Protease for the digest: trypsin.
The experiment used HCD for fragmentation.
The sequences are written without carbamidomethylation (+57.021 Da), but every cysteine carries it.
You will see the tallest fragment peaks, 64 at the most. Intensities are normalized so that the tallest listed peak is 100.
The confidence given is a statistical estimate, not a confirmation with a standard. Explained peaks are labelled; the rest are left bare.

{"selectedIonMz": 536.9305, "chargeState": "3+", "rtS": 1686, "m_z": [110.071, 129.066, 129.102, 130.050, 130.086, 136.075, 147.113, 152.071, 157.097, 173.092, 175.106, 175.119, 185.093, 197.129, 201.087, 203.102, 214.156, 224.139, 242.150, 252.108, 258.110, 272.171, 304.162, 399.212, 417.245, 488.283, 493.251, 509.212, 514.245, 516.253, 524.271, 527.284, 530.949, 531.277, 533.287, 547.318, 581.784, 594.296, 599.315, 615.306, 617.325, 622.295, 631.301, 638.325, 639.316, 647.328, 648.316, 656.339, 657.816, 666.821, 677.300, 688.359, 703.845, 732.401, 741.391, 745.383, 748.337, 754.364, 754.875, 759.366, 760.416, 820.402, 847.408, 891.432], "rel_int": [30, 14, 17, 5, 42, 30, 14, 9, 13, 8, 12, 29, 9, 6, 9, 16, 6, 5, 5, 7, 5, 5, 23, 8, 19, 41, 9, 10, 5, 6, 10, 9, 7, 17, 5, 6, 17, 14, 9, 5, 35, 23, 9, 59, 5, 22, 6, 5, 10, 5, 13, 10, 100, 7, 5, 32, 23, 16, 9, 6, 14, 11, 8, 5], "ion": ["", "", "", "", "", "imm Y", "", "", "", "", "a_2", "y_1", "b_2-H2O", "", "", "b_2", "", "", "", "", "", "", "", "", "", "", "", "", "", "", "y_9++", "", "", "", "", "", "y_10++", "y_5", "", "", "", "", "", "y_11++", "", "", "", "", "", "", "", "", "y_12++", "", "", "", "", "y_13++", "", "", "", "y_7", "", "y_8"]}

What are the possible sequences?
1. TTMLDRAPEGQAYR (99%)

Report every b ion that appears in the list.
b2.

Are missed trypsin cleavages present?
Yes: after R6 (1 in all).